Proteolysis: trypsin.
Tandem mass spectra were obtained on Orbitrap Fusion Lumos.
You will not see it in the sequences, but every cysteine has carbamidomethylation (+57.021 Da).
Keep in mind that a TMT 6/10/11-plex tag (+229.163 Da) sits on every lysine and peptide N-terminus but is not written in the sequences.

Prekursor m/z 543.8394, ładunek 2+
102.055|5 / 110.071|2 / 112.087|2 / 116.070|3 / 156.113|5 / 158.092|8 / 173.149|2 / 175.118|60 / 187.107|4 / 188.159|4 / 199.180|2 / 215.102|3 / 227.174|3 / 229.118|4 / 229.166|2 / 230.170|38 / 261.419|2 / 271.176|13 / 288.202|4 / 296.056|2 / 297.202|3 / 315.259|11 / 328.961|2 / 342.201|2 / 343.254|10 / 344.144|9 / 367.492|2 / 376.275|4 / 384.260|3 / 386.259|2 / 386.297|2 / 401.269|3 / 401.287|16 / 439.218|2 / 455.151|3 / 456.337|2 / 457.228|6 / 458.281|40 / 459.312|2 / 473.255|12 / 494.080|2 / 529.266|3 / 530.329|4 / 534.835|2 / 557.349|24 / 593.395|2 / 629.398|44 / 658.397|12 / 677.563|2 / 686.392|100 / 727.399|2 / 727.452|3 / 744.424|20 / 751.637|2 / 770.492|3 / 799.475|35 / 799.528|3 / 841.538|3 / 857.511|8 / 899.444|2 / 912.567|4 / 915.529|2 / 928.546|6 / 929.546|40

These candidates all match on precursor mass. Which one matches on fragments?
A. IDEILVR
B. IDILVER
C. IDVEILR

C. Series b and y, matched ions: 6 for A, 6 for B and 12 for C.

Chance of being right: 0.99
What each peak is: 102.055 (imm. E), 112.087 (imm. R-NH3), 158.092 (y1-NH3), 175.118 (y1), 187.107 (int. DV-CO), 199.180 (int. IL-CO), 215.102 (int. DV), 227.174 (int. IL), 229.118 (int. VE), 230.170 (intact tag), 271.176 (y2-NH3), 288.202 (y2), 315.259 (a1), 342.201 (int. VEI), 343.254 (b1), 344.144 (int. DVE), 384.260 (y3-NH3), 401.287 (y3), 457.228 (int. DVEI), 458.281 (b2), 530.329 (y4), 534.835 (prec-H2O^2+), 557.349 (b3), 629.398 (y5), 658.397 (a4), 686.392 (b4), 727.399 (y6-NH3), 744.424 (y6), 799.475 (b5), 912.567 (b6)